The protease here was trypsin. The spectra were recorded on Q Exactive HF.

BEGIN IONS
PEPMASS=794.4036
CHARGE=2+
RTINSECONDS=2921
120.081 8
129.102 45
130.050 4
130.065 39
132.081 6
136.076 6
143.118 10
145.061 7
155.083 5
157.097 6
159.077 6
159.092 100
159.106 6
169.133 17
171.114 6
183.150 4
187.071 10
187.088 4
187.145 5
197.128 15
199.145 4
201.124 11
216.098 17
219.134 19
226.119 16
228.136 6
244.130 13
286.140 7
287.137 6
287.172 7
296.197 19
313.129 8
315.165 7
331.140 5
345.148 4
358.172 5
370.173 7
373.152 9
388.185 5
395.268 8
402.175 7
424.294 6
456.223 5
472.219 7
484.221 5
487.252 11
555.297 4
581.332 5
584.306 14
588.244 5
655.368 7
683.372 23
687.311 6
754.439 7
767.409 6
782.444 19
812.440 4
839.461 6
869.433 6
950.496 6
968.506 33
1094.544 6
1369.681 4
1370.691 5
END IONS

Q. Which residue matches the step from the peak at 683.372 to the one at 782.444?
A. Measured gap 99.072 versus residue mass 99.068: a match to valine (V).

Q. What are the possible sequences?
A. GSDKPVVVGEWSGAVT
Posterior probability: 0.99

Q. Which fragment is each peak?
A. 145.06 is b2, 159.09 is imm(W), 201.12 is y2-H2O, 216.10 is int SGA, 219.13 is y2, 228.14 is int GAV, 286.14 is int VGE, 296.20 is int PVV, 313.13 is int WSG-H2O, 315.17 is int SGAV, 331.14 is int WSG, 370.17 is b4-H2O, 373.15 is int GEW, 388.19 is b4, 395.27 is int PVVV, 424.29 is int KPVV, 472.22 is int VGEW, 581.33 is int PVVVGE, 584.31 is b6, 683.37 is b7, 782.44 is b8, 839.46 is b9, 950.50 is b10-H2O, 968.51 is b10, 1369.68 is b14, 1370.69 is b14 isotope